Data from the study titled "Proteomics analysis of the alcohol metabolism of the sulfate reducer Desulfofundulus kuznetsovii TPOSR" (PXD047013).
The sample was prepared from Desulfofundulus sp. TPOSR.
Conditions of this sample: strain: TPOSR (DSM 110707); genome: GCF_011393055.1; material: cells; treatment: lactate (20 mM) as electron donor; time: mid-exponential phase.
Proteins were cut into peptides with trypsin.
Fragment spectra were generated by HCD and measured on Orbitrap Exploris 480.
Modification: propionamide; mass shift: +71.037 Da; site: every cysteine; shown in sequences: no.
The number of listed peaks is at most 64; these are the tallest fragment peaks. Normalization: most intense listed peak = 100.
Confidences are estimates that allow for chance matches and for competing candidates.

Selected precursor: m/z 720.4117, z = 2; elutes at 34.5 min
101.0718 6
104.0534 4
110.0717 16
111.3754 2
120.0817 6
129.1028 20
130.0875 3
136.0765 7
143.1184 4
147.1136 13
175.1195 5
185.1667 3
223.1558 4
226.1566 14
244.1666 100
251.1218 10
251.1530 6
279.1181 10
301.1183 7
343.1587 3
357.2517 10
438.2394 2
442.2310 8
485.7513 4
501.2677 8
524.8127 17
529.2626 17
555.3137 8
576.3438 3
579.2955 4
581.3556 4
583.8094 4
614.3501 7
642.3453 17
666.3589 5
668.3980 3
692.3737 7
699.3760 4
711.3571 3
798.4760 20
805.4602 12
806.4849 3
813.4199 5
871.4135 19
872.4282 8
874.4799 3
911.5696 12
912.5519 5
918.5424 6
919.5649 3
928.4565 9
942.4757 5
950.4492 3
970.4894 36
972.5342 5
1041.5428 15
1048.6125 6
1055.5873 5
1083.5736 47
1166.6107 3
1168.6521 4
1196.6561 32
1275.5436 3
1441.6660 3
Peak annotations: 104.05 = M immonium, 110.07 = H immonium, 120.08 = F immonium, 129.10 = y(1)-H2O, 130.09 = y(1)-NH3, 147.11 = y(1), 223.16 = int(LH-CO), 226.16 = y(2)-H2O, 244.17 = y(2), 251.12 = a(2), 251.15 = int(LH), 279.12 = b(2), 357.25 = y(3), 485.75 = b(9)++, 501.27 = a(4), 524.81 = y(10)++, 529.26 = b(4), 581.36 = y(11)++, 614.35 = a(5), 642.35 = b(5), 699.38 = b(6), 798.48 = y(8), 871.41 = b(8), 911.57 = y(9), 970.49 = b(9), 1048.61 = y(10), 1083.57 = b(10), 1196.66 = b(11)
Candidates:
- MFLHLGGDVIIPK	0.99
PTMs: none; Molecular formula: C68H110N16O16S; Theoretical neutral mass: 1438.8006 Da; Explained intensity: 71%; Backbone bonds with an ion: 10 of 12; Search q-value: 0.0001; Source protein: DUF370 domain-containing protein (SAMN02745219_00790, A0A1M6D1N4); Observed mass: 1438.809 Da; Stretches of unproven order: M1-F2, G7-D8